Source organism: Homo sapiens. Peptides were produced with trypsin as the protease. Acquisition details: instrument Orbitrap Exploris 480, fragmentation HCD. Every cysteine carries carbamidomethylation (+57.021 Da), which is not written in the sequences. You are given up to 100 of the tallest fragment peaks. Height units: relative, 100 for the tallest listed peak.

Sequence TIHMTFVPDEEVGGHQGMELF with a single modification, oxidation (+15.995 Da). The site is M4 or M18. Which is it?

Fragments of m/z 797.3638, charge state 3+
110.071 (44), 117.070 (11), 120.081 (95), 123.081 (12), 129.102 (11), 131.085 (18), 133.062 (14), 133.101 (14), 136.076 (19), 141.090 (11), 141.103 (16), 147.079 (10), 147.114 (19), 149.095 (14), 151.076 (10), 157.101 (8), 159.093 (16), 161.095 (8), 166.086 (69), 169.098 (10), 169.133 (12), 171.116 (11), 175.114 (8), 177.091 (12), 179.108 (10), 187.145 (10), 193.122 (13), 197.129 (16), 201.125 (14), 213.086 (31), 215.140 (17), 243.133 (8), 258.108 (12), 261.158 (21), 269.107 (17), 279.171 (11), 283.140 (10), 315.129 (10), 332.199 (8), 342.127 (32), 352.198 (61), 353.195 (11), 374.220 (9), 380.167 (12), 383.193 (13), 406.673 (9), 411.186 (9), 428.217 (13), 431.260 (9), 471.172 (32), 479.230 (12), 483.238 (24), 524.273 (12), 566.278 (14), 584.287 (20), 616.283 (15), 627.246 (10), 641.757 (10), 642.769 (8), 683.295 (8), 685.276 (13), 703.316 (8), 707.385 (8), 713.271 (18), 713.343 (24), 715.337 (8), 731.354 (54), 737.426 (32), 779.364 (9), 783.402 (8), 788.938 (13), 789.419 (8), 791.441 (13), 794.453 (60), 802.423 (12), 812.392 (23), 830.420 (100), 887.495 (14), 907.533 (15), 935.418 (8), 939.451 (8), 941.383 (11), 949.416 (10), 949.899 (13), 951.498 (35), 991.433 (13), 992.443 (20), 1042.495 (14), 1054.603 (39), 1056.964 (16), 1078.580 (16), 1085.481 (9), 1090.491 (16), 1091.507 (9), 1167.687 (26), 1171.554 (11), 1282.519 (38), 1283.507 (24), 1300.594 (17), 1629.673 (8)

The modification sits at M18, so the peptide is TIHMTFVPDEEVGGHQGM(+15.99)ELF. Ion evidence (b4 at 483.238, b6 at 731.354 and b7 at 830.420) fits M18, not M4.

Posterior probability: 95%
Marked peaks: 110.071 (imm(H)), 120.081 (imm(F)), 166.086 (y1), 187.145 (a2), 197.129 (b2-H2O), 215.140 (b2), 261.158 (y2-H2O), 279.171 (y2), 342.127 (int(PDE)), 352.198 (b3), 380.167 (int(MTF)), 471.172 (int(PDEE)), 479.230 (int(MTFV)), 483.238 (b4), 566.278 (b5-H2O), 584.287 (b5), 713.343 (b6-H2O), 731.354 (b6), 802.423 (a7), 830.420 (b7), 991.433 (y9), 1042.495 (b9), 1090.491 (y10), 1171.554 (b10), 1300.594 (b11)